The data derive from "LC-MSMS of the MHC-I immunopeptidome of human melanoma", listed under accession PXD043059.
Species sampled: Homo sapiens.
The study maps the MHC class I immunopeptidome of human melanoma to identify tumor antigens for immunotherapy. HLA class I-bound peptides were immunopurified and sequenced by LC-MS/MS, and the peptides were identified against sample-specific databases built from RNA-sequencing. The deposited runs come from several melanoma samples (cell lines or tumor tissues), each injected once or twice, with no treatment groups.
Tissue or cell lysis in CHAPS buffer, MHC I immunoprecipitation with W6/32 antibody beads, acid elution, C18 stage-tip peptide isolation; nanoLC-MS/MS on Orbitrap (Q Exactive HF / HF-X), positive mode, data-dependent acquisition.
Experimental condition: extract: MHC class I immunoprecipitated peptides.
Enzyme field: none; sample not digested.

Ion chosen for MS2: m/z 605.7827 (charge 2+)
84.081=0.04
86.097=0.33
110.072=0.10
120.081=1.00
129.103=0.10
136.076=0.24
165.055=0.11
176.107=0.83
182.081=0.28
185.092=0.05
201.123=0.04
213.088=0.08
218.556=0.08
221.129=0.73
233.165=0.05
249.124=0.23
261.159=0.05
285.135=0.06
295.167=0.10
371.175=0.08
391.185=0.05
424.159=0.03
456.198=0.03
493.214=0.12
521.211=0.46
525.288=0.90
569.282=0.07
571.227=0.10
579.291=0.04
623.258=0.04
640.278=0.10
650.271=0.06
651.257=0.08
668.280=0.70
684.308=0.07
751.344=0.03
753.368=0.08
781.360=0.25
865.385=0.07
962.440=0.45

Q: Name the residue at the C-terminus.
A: It is tyrosine (Y).

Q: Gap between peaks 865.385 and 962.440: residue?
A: The observed gap, 97.055, agrees with the residue mass of proline (P), 97.053.

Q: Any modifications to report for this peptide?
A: No, nothing to report.

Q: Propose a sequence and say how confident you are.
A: FTPDGNHFLY
Reliability: very high
Not ruled out: none

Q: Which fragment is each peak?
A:
mz,ion
120.081,Imm-F
221.129,a2
668.280,int. PDGNHF
521.211,int. PDGNH
962.440,y8
86.097,Imm-L/I
182.081,y1
136.076,Imm-Y
249.124,b2
295.167,y2
110.072,Imm-H
213.088,int. PD
865.385,y7
285.135,int. HF
185.092,int. PD-CO
261.159,int. FL
233.165,int. FL-CO
579.291,y4
456.198,int. GNHF
424.159,int. DGNH

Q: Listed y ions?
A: y1, y2, y4, y7 and y8.

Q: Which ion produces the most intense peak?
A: The annotation at m/z 120.081 is Imm-F, which stands for the immonium ion of phenylalanine.

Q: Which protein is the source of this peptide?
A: DDB1- and CUL4-associated factor 11 (DCAF11, Q8TEB1), residues 226 to 235.

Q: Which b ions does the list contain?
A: b2.